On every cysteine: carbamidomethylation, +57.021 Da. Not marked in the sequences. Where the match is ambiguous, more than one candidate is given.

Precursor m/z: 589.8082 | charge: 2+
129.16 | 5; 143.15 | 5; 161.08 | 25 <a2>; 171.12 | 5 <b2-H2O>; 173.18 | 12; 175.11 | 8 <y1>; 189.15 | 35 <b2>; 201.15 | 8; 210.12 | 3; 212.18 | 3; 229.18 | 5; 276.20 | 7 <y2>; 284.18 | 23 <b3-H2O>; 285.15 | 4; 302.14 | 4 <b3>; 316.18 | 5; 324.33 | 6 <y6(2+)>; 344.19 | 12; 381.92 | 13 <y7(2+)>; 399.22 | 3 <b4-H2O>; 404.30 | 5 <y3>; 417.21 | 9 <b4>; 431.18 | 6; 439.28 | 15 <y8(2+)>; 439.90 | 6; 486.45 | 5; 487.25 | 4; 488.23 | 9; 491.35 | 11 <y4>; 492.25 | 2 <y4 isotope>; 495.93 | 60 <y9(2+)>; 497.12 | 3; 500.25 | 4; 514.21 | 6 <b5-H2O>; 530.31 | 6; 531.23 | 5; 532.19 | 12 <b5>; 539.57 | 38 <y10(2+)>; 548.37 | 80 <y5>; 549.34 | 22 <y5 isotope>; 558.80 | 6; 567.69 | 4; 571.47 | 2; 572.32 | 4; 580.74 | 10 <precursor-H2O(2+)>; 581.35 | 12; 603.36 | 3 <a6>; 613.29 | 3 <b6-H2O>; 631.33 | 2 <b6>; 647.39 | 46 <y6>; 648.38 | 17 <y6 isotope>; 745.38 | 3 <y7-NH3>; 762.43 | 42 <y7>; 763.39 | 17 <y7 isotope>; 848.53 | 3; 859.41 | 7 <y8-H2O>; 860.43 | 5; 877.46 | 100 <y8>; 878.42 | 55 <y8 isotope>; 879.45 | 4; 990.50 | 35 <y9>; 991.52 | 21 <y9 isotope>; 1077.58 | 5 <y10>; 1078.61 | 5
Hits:
- TSIDDVGSKTR - 99%
Modified residues: none; Chemical formula: C47H83N15O20; Calculated monoisotopic mass: 1177.5939 Da; Mass error: +6.8 ppm; Cleavages seen: 10 of 10; Protein match: Basigin (BSG, A0A0B8RT65); Protein positions: 28-38; Organism: Sus scrofa; Measured neutral mass: 1177.602 Da; Peptide ends: one end was not made by the enzyme

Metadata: The sample under study is from Sus scrofa domesticus. Experimental condition: strain: Duroc; material: seminal plasma extracellular vesicles; method: nano-LC C18, Orbitrap Fusion Lumos, positive mode, data-dependent acquisition. Peptides were produced with trypsin as the protease. Fragmentation used: HCD. Expect fragment mass errors of up to 0.5 m/z.